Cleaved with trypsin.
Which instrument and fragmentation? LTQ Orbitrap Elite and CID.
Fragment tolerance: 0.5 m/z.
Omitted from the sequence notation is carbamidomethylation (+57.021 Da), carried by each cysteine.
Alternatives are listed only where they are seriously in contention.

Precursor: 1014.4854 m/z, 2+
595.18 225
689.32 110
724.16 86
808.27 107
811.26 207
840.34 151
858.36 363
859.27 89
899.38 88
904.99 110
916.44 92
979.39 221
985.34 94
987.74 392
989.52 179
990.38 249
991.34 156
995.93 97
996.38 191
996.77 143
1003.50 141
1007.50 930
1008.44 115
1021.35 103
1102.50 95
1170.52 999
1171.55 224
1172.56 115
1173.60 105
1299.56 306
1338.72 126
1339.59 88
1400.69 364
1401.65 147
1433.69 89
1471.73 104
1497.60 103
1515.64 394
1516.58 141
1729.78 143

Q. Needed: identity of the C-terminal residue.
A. Arginine, R.

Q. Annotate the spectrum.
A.
y4: 595.18
y5: 724.16
y6: 811.26
b8-H2O: 840.34
b8: 858.36
b8 M+1: 859.27
y8-H2O: 989.52
y8-NH3: 990.38
y8-NH3 M+1: 991.34
b9-H2O: 1003.50
y8: 1007.50
y8 M+1: 1008.44
b9: 1021.35
y9: 1170.52
y9 M+1: 1171.55
y10: 1299.56
y11: 1400.69
y11 M+1: 1401.65
b13: 1433.69
y12-H2O: 1497.60
y12: 1515.64
y12 M+1: 1516.58
y14: 1729.78

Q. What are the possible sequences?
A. GQITLDTEYPVSEYAWR - 99%